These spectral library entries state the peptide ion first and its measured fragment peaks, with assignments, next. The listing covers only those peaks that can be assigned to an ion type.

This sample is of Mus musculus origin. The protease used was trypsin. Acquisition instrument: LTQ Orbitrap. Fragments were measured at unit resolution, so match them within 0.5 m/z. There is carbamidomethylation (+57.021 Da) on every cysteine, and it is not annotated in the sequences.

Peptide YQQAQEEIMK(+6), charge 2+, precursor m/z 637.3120
275.16 8 b2-17
284.21 3 y2
292.13 18 b2
397.39 6 y3
420.17 6 b3
491.29 7 b4
555.81 6 y9^2
602.23 4 b5-17
628.35 6 parent-18^2
628.99 21 parent-17^2
655.27 12 y5
748.23 4 b6
783.37 15 y6
854.43 40 y7
855.43 5 y7 iso1
877.31 4 b7
965.54 15 y8-17
982.43 100 y8
983.53 15 y8 iso1
990.36 8 b8
991.44 2 b8 iso1
1104.33 2 b9-17
1105.37 1 b9-17 iso1
1121.40 5 b9
1122.31 1 b9 iso1
Conf.: 99%

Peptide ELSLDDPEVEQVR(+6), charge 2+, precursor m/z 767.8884
312.23 17 b3-18
537.47 37 y4
540.44 21 b5-18
636.43 30 y5
646.96 13 y11^2
673.21 22 b6
752.28 12 b7-18
862.52 100 y7
881.49 10 b8-18
899.25 25 b8
977.70 90 y8
1092.47 47 y9
1093.39 10 y9 iso1
1205.60 18 y10
1354.57 12 b12
Conf.: 99%

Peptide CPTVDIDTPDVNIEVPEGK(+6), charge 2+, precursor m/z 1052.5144
436.32 100 y4
440.23 12 b4-18
535.33 21 y5
555.37 8 b5-18
573.22 13 b5
664.51 21 y6
686.49 15 b6
773.49 23 a7
801.48 31 b7
802.49 11 b7 iso1
884.38 15 b8-18
891.67 17 y8
902.39 32 b8
903.49 11 b8 iso1
990.60 17 y9
1043.84 11 parent-18^2
1114.53 14 b10
1202.61 99 y11
1203.70 38 y11 iso1
1213.76 9 b11
1303.83 68 y12
1304.78 17 y12 iso1
1418.88 58 y13
1419.96 25 y13 iso1
1423.79 8 b13-17
1440.78 17 b13
1532.04 20 y14
1532.86 13 y14 iso1
1551.77 8 b14-18
1569.75 15 b14
1646.82 49 y15
1647.99 27 y15 iso1
1668.86 95 b15
1669.96 56 b15 iso1
Conf.: 99%

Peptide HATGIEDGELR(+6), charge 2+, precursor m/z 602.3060
209.18 18 b2
294.11 11 y2
480.33 15 y4 or b5
593.29 100 parent-18^2
595.41 5 y5
724.44 15 y6 or b7
894.37 20 y8
910.43 9 b9
977.49 8 y9-18
995.41 43 y9
996.45 13 y9 iso1
1023.47 3 b10
1066.57 9 y10
Conf.: 99%

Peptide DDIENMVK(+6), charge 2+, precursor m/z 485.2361
153.22 9 y1
202.98 6 a2
231.05 24 b2
252.34 8 y2
316.10 4 a3
326.08 3 b3-18
344.12 16 b3
370.37 10 y6^2
383.21 3 y3
455.09 3 b4-18
473.07 10 b4
476.61 34 parent-18^2
497.44 21 y4
587.29 3 b5
626.35 100 y5
700.23 4 b6-18
701.21 6 b6-17
702.14 2 b6-17 iso1
718.41 10 b6
739.48 67 y6
740.49 4 y6 iso1
799.22 11 b7-18
800.24 22 b7-17
801.11 2 b7-17 iso1
817.33 22 b7
818.34 3 b7 iso1
Conf.: 99%

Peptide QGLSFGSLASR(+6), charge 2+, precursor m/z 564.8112
268.20 3 y2
299.27 3 b3
339.30 4 y3
452.23 3 y4
472.25 2 y9^2
539.25 3 y5
555.65 100 parent-18^2
596.30 18 y6
597.36 2 y6 iso1
743.20 6 y7
744.33 1 y7 iso1
830.33 7 y8
Conf.: 99%